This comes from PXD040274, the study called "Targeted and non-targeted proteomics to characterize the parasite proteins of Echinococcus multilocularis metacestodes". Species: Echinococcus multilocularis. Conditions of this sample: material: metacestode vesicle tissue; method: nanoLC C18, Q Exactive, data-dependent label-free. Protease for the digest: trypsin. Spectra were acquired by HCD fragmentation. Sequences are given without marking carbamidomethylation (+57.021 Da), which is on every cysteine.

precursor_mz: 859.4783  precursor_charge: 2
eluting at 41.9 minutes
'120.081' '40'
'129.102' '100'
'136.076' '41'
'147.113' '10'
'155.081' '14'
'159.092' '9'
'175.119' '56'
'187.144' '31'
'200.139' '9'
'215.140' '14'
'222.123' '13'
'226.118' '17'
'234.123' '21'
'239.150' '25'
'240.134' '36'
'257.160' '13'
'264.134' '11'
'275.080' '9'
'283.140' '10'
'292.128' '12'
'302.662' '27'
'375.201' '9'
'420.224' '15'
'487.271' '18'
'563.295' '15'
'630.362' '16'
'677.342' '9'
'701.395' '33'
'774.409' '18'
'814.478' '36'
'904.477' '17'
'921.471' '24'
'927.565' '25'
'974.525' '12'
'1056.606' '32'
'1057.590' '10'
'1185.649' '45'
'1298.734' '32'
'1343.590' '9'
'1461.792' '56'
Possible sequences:
1. KQYLEELLALNLDR (99%)
Chemical formula: C77H128N20O24
Monoisotopic mass: 1716.9410 Da
Error: +0.6 ppm
Bond coverage: 9 of 13
Protein: UDP-N-acetylglucosamine diphosphorylase (EmuJ_000774100, A0A068Y6L6)
Position in protein: 33-46
Observed mass: 1716.942 Da
Annotation: 175.12 (y1), 1461.79 (y12), 1185.65 (y10), 136.08 (imm. Y), 240.13 (b2-NH3), 814.48 (y7), 701.40 (y6), 1298.73 (y11), 1056.61 (y9), 239.15 (b2-H2O), 927.57 (y8), 904.48 (b7), 630.36 (y5), 420.22 (b3), 257.16 (b2), 292.13 (int QY), 264.13 (int QY-CO)